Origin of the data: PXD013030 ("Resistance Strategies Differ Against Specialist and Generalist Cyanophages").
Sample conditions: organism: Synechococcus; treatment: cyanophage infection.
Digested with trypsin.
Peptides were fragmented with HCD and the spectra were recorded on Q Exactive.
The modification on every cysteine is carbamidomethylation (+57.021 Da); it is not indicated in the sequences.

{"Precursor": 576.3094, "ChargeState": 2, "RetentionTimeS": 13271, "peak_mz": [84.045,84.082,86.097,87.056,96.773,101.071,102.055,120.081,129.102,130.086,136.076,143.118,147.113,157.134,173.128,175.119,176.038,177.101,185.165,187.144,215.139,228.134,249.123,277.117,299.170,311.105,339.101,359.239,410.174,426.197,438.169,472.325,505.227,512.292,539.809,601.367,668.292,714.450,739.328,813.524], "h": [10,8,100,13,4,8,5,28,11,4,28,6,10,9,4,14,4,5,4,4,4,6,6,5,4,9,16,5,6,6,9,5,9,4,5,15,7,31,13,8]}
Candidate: (+27.99)-M(+15.99)YVIELALR [good]
Intensity explained: 58%; Cleavages seen: 7 of 8; Order taken from the database: A7-L8
Labelled peaks: 84.045 (imm(E-H2O)); 86.097 (imm(L/I)); 102.055 (imm(E)); 136.076 (imm(Y)); 175.119 (y1+); 176.038 (b1+); 311.105 (a2+); 339.101 (b2+); 359.239 (y3+); 410.174 (a3+); 438.169 (b3+); 472.325 (y4+); 601.367 (y5+); 714.450 (y6+); 813.524 (y7+)